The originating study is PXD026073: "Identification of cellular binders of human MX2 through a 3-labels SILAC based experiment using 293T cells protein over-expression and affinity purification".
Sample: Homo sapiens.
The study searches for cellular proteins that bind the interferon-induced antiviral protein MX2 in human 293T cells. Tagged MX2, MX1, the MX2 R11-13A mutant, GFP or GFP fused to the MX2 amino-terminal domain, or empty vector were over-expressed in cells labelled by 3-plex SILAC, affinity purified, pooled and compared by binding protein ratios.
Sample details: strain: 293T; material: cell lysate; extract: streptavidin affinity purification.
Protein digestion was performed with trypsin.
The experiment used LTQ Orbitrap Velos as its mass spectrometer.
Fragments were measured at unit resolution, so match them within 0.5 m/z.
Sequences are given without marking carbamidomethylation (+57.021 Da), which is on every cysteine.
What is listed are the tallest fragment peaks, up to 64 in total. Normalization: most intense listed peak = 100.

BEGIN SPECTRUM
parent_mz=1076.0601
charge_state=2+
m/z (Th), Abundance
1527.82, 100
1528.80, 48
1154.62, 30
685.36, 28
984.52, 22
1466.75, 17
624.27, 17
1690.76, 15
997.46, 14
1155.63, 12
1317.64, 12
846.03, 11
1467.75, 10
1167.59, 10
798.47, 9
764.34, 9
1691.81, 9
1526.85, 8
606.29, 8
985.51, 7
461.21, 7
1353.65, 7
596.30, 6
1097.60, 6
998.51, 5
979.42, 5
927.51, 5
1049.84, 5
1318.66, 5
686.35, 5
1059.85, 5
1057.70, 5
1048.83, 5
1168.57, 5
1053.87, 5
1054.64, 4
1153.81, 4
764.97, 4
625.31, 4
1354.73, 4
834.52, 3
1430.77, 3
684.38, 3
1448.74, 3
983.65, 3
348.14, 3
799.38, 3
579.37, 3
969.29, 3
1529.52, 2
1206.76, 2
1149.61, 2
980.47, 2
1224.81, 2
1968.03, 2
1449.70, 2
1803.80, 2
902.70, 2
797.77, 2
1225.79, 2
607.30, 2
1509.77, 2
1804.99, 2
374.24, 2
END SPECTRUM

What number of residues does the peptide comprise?
Length: 19 residues.

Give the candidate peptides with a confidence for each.
SPYLYPLYGLGELPQGFAR[Label:13C(6)15N(4)] (almost certain, 99%)

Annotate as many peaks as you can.
y14	1527.82
y14 isotope	1528.80
y11	1154.62
y6	685.36
y9	984.52
b13	1466.75
b5	624.27
y15	1690.76
b8	997.46
y11 isotope	1155.63
y12	1317.64
y15++	846.03
b13 isotope	1467.75
b10	1167.59
y7	798.47
y14++	764.34
b5-H2O	606.29
y9 isotope	985.51
b4	461.21
b12	1353.65
a5	596.30
y10	1097.60
b8 isotope	998.51
b8-H2O	979.42
y8	927.51
y12 isotope	1318.66
y6 isotope	686.35
b10 isotope	1168.57
b5 isotope	625.31
b12 isotope	1354.73
b7	834.52
y13	1430.77
b13-H2O	1448.74
b3	348.14
y7 isotope	799.38
b10-H2O	1149.61
b11	1224.81
b13-H2O isotope	1449.70
y16++	902.70
b11 isotope	1225.79
y14-H2O	1509.77

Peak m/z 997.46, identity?
m/z 997.46 is assigned as b8, that is, the first 8 residues (SPYLYPLY), charge 1+.